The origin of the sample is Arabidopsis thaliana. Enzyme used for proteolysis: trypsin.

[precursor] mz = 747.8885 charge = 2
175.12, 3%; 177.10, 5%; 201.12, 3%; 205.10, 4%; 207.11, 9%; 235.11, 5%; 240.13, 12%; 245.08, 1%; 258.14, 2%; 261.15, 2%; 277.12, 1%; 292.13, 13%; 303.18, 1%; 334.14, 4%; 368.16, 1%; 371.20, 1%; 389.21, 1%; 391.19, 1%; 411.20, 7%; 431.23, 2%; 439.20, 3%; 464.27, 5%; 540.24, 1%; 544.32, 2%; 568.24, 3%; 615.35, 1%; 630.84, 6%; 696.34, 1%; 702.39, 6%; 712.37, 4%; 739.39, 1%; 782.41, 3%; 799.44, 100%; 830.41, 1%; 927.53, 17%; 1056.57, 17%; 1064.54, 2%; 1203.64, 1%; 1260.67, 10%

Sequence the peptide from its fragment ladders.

The neutral mass calculated from the precursor m/z 747.8885 and charge 2+ is 1493.762 Da.

The y ladder begins at 19.018 (water plus a proton) and is read from the C-terminus:
y1 175.12: +156.10 = R
y2 303.18: +128.06 = Q
y3 431.23: +128.05 = Q
y4 544.32: +113.09 = L/I
y5 615.35: +71.03 = A
y6 702.39: +87.04 = S
y7 799.44: +97.05 = P
y8 927.53: +128.09 = K
y9 1056.57: +129.04 = E
y10 1203.64: +147.07 = F
y11 1260.67: +57.03 = G
From the final y ion to the full peptide (MH+): 234.10 = a gap that may be A + Y, or F + S, or H + P (this step gives no order)

The b ladder begins at 1.007 (a proton) and is read from the N-terminus:
b2 235.11: +234.10 = a gap that may be A + Y, or F + S, or H + P (this step gives no order)
b3 292.13: +57.02 = G
b4 439.20: +147.07 = F
b5 568.24: +129.04 = E
b6 696.34: +128.10 = K
b 1064.54: +368.20 = a gap that this step does not resolve
How far from the last b ion to MH+ minus water? 412.22 = a gap that this step does not resolve

From these steps alone: {234.10}GFEKPSALQQR. L is written for L/I.

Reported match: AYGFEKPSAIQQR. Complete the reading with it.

Gap 234.10 -> AY (234.100)
Total: 1493.763 Da calculated, 1493.762 Da from the precursor.

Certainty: secure, 99%
Interpreted peaks: y1 (175.12), internal GF-CO (177.10), internal GF (205.10), a2 (207.11), b2 (235.11), internal EK-H2O (240.13), internal EK (258.14), internal FE (277.12), b3 (292.13), y2 (303.18), internal GFE (334.14), internal YGF (368.16), a4 (411.20), y3 (431.23), b4 (439.20), y8++ (464.27), a5 (540.24), y4 (544.32), b5 (568.24), y5 (615.35), y11++ (630.84), b6 (696.34), y6 (702.39), y12++ (712.37), y7-NH3 (782.41), y7 (799.44), y8 (927.53), y9 (1056.57), b10 (1064.54), y10 (1203.64), y11 (1260.67)